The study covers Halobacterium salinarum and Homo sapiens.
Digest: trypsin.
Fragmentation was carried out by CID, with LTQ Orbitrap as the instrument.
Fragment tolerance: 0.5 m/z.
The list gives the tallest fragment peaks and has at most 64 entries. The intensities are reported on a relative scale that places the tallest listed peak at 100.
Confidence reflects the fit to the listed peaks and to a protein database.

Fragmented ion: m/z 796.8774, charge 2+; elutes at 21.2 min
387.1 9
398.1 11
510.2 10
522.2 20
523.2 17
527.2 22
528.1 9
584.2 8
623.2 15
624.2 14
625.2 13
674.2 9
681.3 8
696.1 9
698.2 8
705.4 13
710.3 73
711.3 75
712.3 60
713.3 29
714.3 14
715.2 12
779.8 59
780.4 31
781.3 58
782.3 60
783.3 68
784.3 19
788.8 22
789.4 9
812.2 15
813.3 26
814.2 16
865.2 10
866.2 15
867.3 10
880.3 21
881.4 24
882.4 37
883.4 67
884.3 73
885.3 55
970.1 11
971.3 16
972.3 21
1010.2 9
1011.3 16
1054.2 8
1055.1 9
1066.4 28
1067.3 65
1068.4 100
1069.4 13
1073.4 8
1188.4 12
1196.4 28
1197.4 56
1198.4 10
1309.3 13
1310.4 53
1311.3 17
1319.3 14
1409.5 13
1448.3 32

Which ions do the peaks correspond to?
522.2 y4 | 623.2 y5 +T | 710.3 y6 +S | 781.3 y7 +A | 880.3 y8 +V | 1066.4 y10 +GE | 398.1 b4 | 527.2 b5 +E | 584.2 b6 +G | 812.2 b8 +EV | 883.4 b9 +A | 510.2 b5-NH3 | 528.1 b5 isotope

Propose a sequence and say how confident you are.
GQVLEGEVASTDMEK, near certain